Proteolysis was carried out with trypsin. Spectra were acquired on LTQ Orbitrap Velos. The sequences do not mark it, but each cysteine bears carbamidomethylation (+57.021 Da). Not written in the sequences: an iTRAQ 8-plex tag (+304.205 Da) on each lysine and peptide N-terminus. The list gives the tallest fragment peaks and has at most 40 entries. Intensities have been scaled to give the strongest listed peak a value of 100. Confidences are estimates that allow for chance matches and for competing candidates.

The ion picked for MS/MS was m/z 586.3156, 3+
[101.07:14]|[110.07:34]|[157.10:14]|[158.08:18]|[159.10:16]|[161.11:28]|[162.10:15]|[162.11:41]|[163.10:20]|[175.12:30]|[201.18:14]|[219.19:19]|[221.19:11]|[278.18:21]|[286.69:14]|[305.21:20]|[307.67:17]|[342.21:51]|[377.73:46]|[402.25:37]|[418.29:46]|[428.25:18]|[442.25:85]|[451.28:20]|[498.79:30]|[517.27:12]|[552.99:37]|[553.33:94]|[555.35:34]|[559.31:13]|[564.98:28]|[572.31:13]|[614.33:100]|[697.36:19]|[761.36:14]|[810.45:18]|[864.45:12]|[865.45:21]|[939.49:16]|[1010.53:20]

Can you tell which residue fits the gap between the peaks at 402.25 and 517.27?
Spacing 115.02 -> aspartate (D), residue mass 115.03.

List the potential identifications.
{"LHQAELM[Oxidation]PDGAVR": "almost certain, 99%"}

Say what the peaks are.
101.07 [imm. Q], 110.07 [imm. H], 175.12 [y1+], 278.18 [b2++], 305.21 [whole tag], 307.67 [y6++], 342.21 [b3++], 377.73 [b4++], 402.25 [y4+], 418.29 [b1+], 442.25 [b5++], 498.79 [b6++], 517.27 [y5+], 555.35 [b2+], 564.98 [precursor-CH4SO+++], 572.31 [b7++], 614.33 [y6+], 697.36 [y7-CH4SO+], 761.36 [y7+], 810.45 [y8-CH4SO+], 939.49 [y9-CH4SO+], 1010.53 [y10-CH4SO+]

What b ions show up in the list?
b1, b2, b3, b4, b5, b6 and b7.